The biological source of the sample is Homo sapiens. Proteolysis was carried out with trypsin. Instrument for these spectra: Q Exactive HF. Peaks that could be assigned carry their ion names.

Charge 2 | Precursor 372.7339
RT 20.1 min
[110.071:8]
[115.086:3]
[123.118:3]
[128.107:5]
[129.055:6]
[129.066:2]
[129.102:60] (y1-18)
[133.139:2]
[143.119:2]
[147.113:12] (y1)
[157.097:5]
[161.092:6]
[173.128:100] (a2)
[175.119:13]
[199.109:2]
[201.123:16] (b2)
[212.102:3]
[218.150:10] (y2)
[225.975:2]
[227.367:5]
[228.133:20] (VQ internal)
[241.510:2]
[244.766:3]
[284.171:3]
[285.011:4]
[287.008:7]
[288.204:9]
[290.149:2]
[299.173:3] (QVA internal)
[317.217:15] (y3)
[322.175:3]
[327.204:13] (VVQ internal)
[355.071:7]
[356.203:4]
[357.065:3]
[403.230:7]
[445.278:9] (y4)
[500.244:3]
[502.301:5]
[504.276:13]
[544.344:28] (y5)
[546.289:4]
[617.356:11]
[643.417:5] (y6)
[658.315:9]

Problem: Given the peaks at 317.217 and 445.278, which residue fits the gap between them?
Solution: A difference of 128.061 is observed; it matches glutamine (Q), residue mass 128.059.

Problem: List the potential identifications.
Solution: TVVQVAK, 99%

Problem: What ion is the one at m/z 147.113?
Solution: The ion at m/z 147.113 is y1, corresponding to the last residue (K), charge 1+.

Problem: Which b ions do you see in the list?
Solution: b2.

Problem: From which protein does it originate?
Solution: Chitinase domain-containing protein 1 (CHID1, Q9BWS9), residues 176 to 182.